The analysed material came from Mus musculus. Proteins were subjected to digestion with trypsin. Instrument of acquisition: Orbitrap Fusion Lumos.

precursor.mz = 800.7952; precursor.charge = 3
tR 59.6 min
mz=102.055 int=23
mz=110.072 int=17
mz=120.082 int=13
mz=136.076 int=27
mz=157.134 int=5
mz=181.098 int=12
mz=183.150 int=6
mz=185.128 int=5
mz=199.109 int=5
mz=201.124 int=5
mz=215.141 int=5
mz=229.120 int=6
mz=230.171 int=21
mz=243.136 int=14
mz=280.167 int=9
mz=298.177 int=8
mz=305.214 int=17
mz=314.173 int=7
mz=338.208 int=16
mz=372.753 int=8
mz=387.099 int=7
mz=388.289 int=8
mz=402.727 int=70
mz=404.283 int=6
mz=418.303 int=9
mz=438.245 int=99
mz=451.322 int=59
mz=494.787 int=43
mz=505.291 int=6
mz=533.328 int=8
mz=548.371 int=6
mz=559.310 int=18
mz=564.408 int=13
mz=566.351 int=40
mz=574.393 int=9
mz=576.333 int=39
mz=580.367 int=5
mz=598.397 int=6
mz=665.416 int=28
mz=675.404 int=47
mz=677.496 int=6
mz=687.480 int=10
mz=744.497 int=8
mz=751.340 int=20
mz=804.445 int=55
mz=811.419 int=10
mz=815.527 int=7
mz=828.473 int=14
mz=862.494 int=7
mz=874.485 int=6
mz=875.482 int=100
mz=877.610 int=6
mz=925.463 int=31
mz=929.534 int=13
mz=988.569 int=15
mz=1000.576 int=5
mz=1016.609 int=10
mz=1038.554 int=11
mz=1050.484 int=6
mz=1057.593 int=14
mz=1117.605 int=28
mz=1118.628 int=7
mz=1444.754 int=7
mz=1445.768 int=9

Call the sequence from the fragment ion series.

Precursor m/z 800.7952, charge 3+, neutral mass 2399.364 Da.

y series, read from the C-terminus, starting from water plus a proton (19.018):
y1 451.322: +432.304 = K(+304.21)
y2 566.351: +115.029 = D
y3 665.416: +99.065 = V
y4 828.473: +163.057 = Y
y5 929.534: +101.061 = T
y6 1000.576: +71.042 = A
y7 1057.593: +57.017 = G
The gap from the last y ion to the whole peptide (MH+) is 1342.78, which corresponds to a stretch that the mass alone does not identify

From a start of one proton (1.007), the b ions read from the N-terminal end:
b2 505.291: +504.284 = a gap (could be A + E, after taking off the terminal +304.21, in either order)
b3 576.333: +71.042 = A
b4 675.404: +99.071 = V
b5 804.445: +129.041 = E
b6 875.482: +71.037 = A
b7 988.569: +113.087 = L/I
b8 1117.605: +129.036 = E

Across the two ladders, b 1117.605 to the complement of y 1057.593: 226.18 = maybe L/I + L/I

Partial sequence: [504.284 Da]AVEALE[226.18 Da]GATYVDK(+304.21). I and L are not distinguished.

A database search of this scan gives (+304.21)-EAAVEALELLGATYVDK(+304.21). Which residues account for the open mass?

(+304.21)-EA accounts for the 504.284 gap (calc. 504.287).
LL accounts for the 226.18 gap (calc. 226.168).
Peptide mass: 2399.344 Da (calculated).

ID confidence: secure, 99%
Matched peaks: 102.055 imm E | 136.076 imm Y | 157.134 int(AL-28) | 185.128 int(AL) | 201.124 int(VE-28) | 215.141 int(LE-28) | 229.120 int(VE) | 243.136 int(LE) | 305.214 cleaved tag | 314.173 int(EAL) | 451.322 y1 | 505.291 b2 | 566.351 y2 | 576.333 b3 | 665.416 y3 | 675.404 b4 | 804.445 b5 | 828.473 y4 | 875.482 b6 | 929.534 y5 | 988.569 b7 | 1000.576 y6 | 1057.593 y7 | 1117.605 b8
Probably mixed in: (+304.21)-VAVLGASGGIGQPLSLLLK(+304.21), 3+, precursor 801.17. Ions: 564.408 y2 | 574.393 b3 | 677.496 y3 | 687.480 b4 | 744.497 b5 | 877.610 y5 | 1016.609 b9